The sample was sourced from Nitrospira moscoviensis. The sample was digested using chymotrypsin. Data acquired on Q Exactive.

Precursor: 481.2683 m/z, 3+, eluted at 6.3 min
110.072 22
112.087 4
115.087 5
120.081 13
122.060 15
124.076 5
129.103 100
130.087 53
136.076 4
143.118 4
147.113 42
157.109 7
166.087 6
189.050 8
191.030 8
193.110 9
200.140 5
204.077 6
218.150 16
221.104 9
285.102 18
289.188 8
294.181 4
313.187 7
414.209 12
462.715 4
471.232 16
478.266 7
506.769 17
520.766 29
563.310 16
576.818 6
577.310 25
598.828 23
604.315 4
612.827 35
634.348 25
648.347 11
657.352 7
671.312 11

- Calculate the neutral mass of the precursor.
  1440.783 Da [(m/z − 1.00728) × 3].

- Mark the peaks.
  147.113 -> y1 +K | 218.150 -> y2 +A | 289.188 -> y3 +A | 414.209 -> b3 +RQE | 671.312 -> b6 +AAD | 471.232 -> b8++ +RN | 520.766 -> b9++ +V | 577.310 -> b10++ +I | 612.827 -> b11++ +A | 648.347 -> b12++ +A | 129.103 -> y1-H2O | 130.087 -> y1-NH3 | 200.140 -> y2-H2O | 634.348 -> y12-H2O++ | 462.715 -> b8-NH3++ | 604.315 -> b11-NH3++ | 112.087 -> imm(R-NH3)

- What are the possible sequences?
  RQEAADRNVIAAK (confidence 99%)